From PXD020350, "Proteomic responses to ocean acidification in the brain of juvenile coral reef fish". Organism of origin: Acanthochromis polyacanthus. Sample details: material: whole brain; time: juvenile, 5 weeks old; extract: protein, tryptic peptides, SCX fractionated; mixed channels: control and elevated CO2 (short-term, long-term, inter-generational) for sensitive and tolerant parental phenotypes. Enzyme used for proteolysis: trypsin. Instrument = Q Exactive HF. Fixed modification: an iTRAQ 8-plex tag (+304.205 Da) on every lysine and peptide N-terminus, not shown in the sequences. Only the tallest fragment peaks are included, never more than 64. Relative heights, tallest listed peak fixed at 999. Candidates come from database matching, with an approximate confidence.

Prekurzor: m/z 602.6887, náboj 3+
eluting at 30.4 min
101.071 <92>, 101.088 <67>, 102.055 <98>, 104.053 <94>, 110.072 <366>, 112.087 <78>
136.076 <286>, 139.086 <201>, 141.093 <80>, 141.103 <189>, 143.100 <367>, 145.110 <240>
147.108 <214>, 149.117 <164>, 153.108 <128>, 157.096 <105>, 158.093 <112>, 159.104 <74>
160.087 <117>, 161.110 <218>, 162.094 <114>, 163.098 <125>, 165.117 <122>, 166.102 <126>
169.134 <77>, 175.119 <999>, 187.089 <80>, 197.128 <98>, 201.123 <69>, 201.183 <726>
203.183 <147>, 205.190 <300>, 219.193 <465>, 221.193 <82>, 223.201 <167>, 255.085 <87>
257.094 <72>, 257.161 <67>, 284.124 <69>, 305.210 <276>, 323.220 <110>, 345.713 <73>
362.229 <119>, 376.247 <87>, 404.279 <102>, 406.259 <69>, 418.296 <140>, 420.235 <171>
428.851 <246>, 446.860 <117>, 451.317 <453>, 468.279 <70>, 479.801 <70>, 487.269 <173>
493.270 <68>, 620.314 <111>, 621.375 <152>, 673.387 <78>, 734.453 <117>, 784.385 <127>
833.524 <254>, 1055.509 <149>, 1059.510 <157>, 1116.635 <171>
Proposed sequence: TQRPADVIFSLVR - almost certain, 99%
Elemental formula: C74[13C]7H136N23[15N]O22; Calculated monoisotopic mass: 1805.0466 Da; Mass error: -1.3 ppm; Cleavages seen: 6 of 12; Protein match: DNA replication licensing factor MCM7 (MCM7, A0A3Q1ES13); Location: 643-655; Protein's organism: Acanthochromis polyacanthus; Measured neutral mass: 1805.044 Da; Order not shown by the fragments: Q2-R3, P4-D6, F9-V12
Assigned peaks: 101.071 = immonium Q | 112.087 = immonium R-NH3 | 158.093 = y1-NH3 | 175.119 = y1 | 257.161 = y2-NH3 | 284.124 = internal PAD | 305.210 = whole tag | 345.713 = b3(2+) | 406.259 = b1 | 487.269 = b6(2+) | 621.375 = y5 | 673.387 = b3-NH3 | 734.453 = y6 | 833.524 = y7 | 1116.635 = y10